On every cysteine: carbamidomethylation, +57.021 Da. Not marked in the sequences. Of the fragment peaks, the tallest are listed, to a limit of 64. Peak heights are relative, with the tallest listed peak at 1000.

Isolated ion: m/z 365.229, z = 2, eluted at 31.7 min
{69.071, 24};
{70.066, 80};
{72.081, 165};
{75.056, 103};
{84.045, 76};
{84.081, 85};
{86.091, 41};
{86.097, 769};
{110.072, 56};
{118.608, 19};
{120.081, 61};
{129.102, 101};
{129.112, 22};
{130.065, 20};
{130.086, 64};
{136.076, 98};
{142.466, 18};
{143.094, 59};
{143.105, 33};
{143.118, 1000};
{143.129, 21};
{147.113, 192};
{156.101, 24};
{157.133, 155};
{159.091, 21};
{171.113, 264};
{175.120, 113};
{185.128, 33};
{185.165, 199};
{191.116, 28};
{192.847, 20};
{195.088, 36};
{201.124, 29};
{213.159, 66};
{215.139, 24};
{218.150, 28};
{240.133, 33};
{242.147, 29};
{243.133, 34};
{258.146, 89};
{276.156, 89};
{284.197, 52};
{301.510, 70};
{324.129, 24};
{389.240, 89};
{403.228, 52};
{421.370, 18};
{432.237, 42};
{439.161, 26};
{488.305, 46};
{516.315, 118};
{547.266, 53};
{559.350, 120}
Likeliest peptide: GIAVLEK
Est. probability: 98%
Not ruled out: -
Mods: none
Matched intensity: 73%
Backbone bonds with an ion: 5 of 6
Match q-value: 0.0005
From protein: Orotidine 5'-phosphate decarboxylase (pyrF, A0ABY6I2M1)
Protein positions: 76-82
Neutral mass: 728.443 Da
Annotated peaks:
  147.11 y1
  276.16 y2
  389.24 y3
  488.31 y4
  559.35 y5
  171.11 b2
  242.15 b3
  129.10 y1-H2O
  130.09 y1-NH3
  258.15 y2-H2O
  143.12 a2
  157.13 int(IA-CO)
  185.13 int(IA)
  185.17 int(VL-CO)
  213.16 int(VL)
  215.14 int(LE-CO)
  243.13 int(LE)
  284.20 int(IAV)
  72.08 imm(V)
  84.05 imm(E-H2O)
  84.08 imm(K-NH3)
  86.10 imm(L/I)

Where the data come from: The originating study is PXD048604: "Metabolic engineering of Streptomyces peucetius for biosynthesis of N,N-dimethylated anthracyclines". The material is from Streptomyces peucetius subsp. caesius. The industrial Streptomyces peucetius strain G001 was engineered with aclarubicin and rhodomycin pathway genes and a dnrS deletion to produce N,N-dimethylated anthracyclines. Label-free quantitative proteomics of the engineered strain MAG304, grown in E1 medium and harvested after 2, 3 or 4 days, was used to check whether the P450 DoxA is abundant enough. Digestion enzyme: trypsin. Instrument: Q Exactive HF, HCD.